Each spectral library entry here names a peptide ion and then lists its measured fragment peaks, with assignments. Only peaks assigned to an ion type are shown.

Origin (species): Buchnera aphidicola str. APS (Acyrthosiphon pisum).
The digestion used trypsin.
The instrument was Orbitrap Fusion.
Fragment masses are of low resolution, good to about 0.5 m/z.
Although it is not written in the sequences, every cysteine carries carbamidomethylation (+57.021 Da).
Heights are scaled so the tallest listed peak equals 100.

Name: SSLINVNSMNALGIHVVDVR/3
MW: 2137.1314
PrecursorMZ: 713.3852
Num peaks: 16
147.16 17 a2
175.05 31 b2 or y1
270.09 76 b3-H2O
274.22 100 y2
288.15 42 b3
373.24 15 a4
488.33 23 y4
706.26 24 y13++
724.49 34 y6
763.14 36 y14++
812.58 17 y15++
837.45 20 y7
869.58 35 y16++
894.55 66 y8
1007.62 33 y9
1192.80 17 y11
Assignment confidence: 99%

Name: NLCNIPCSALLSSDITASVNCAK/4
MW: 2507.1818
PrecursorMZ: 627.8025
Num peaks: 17
129.09 30 y1-H2O
147.10 29 y1
200.18 45 a2 or y2-H2O
228.13 32 b2
378.28 32 y3
388.25 41 b3
492.26 59 y4
502.23 29 b4
591.30 47 y5
615.34 100 b5
616.37 29 b5 M+1
678.40 91 y6
679.33 29 y6 M+1
749.44 70 y7
750.39 27 y7 M+1
850.49 94 y8
851.59 26 y8 M+1
Assignment confidence: 99%